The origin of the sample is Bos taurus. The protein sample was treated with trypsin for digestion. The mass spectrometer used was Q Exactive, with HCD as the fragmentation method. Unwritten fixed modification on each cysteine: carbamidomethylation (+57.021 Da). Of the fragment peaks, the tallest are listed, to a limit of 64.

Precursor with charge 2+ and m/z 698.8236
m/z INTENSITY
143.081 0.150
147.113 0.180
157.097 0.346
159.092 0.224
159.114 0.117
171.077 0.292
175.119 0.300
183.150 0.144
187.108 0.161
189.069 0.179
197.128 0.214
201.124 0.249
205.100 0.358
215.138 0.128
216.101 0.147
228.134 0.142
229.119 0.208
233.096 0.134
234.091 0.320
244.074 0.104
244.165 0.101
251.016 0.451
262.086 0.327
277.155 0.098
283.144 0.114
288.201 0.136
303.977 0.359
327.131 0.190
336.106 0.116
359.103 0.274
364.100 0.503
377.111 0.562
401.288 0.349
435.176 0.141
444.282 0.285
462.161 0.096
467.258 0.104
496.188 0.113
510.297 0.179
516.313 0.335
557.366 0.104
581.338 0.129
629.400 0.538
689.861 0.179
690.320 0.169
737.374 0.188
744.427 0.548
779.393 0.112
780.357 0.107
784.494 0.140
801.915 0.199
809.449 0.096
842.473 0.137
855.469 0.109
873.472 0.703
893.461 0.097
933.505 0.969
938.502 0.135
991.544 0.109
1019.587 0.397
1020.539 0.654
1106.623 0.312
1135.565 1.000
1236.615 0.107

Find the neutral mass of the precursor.
1395.633 Da, obtained as 2 × (m/z − 1.00728).

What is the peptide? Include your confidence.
{"CTDFEDIDLLR": 0.99}

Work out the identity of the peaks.
175.119	y1
201.124	int. DI-CO
229.119	int. DI
234.091	a2
244.074	b2-H2O
262.086	b2
288.201	y2
359.103	b3-H2O
377.111	b3
401.288	y3
516.313	y4
629.400	y5
744.427	y6
873.472	y7
1020.539	y8
1135.565	y9
1236.615	y10
Likely also present: TMNDLSSQLSPLDLHPSLK, 3+, precursor 699.36. Ions: y1 147.113, b2 233.096, y4 444.282, y5 581.338, y7 809.449, y9 1019.587, y10 1106.623